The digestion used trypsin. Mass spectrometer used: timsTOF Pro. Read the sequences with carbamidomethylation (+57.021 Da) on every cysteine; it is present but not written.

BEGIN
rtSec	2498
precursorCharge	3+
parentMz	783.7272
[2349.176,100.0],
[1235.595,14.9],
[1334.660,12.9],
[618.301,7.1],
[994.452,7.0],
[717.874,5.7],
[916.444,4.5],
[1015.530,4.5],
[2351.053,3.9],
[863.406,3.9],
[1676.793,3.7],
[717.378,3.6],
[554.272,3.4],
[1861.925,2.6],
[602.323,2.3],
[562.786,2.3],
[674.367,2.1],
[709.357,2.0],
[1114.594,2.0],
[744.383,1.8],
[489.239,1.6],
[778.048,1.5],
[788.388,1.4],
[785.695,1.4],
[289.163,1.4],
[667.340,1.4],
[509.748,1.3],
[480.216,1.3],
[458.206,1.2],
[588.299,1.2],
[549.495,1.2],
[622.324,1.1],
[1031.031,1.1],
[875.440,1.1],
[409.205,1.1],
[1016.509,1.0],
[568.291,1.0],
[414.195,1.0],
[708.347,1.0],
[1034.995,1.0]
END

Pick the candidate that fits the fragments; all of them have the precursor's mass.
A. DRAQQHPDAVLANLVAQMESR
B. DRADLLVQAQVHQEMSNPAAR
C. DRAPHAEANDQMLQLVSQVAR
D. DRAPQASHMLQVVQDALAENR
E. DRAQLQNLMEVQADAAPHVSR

Candidate D, DRAPQASHMLQVVQDALAENR. Ion types: b and y; matched: 0 for A, 1 for B, 0 for C, 17 for D and 0 for E.

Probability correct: 0.99
Peak labels: [(289.163, "y_2+"), (414.195, "internal VQDA"), (489.239, "y_4+"), (554.272, "b_10++"), (568.291, "b_5+"), (602.323, "y_5+"), (618.301, "b_11++"), (708.347, "b_7-H2O+"), (717.378, "b_13++"), (717.874, "b_13++ isotope"), (778.048, "parent-NH3+++"), (788.388, "y_7+"), (863.406, "b_8+"), (916.444, "y_8+"), (994.452, "b_9+"), (1015.530, "y_9+"), (1031.031, "b_19++"), (1114.594, "y_10+"), (1235.595, "b_11+"), (1334.660, "b_12+"), (1676.793, "b_15+"), (2349.176, "parent+")]